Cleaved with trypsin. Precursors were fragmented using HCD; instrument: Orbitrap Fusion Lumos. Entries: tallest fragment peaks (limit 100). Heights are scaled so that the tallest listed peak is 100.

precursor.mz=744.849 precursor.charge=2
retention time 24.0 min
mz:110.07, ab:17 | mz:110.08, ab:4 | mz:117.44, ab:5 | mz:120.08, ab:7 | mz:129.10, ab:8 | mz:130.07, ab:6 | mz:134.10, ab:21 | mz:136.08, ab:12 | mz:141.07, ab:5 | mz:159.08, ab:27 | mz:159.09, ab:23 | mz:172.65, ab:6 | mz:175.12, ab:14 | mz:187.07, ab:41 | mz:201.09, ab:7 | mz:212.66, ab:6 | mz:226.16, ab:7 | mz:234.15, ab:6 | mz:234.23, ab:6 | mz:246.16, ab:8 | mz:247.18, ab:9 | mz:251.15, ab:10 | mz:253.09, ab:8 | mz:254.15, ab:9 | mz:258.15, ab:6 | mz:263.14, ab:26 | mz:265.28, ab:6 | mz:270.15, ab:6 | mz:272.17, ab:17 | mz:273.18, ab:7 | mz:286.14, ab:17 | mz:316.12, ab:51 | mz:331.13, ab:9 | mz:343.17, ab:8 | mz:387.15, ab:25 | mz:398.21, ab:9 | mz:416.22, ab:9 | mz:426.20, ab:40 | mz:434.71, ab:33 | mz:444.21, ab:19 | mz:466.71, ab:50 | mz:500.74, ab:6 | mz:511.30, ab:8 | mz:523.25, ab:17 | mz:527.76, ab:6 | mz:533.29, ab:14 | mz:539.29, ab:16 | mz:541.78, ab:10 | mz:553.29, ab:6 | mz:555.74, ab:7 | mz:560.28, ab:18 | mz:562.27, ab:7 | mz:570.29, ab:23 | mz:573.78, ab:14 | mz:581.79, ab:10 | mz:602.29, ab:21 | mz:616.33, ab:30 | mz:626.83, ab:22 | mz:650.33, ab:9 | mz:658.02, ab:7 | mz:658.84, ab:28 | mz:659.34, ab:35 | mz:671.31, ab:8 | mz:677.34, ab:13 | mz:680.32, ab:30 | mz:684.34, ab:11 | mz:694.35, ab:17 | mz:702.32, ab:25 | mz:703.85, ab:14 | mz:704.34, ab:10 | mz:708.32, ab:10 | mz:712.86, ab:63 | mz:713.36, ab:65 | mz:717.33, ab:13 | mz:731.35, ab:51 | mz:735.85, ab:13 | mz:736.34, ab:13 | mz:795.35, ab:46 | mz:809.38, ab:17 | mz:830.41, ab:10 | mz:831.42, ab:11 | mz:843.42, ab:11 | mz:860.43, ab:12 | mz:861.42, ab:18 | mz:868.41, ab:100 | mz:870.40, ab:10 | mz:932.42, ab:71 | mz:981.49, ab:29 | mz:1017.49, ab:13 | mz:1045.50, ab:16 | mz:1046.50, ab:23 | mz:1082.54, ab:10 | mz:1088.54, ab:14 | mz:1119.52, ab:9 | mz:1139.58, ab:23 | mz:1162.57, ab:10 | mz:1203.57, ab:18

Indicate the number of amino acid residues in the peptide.
13 residues in total.

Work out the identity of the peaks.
{"263.14": "y2+ +PF", "533.29": "y4+ +NR", "680.32": "y5+ +M[Oxidation]", "795.35": "y6+ +D", "932.42": "y7+ +H", "466.71": "y7++", "1045.50": "y8+ +I", "523.25": "y8++", "573.78": "y9++ +T", "1203.57": "y10+ +G", "602.29": "y10++", "658.84": "y11++ +L", "286.14": "b3+ +GDL", "343.17": "b4+ +G", "444.21": "b5+ +T", "694.35": "b7+ +IH", "809.38": "b8+ +D", "616.33": "y5-CH4SO+", "731.35": "y6-CH4SO+", "868.41": "y7-CH4SO+", "434.71": "y7-CH4SO++", "981.49": "y8-CH4SO+", "1082.54": "y9-CH4SO+", "541.78": "y9-CH4SO++", "1139.58": "y10-CH4SO+", "570.29": "y10-CH4SO++", "626.83": "y11-CH4SO++", "650.33": "y11-NH3++", "426.20": "b5-H2O+", "539.29": "b6-H2O+", "1162.57": "b11-CH4SO+", "258.15": "a3+", "416.22": "a5+", "712.86": "prec-CH4SO++", "735.85": "prec-H2O++", "736.34": "prec-NH3++", "110.07": "Imm-H", "120.08": "Imm-F", "659.34": "y11++ isotope", "713.36": "prec-CH4SO++ isotope"}

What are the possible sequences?
* GDLGTIHDM[Oxidation]NRPF, probability 0.99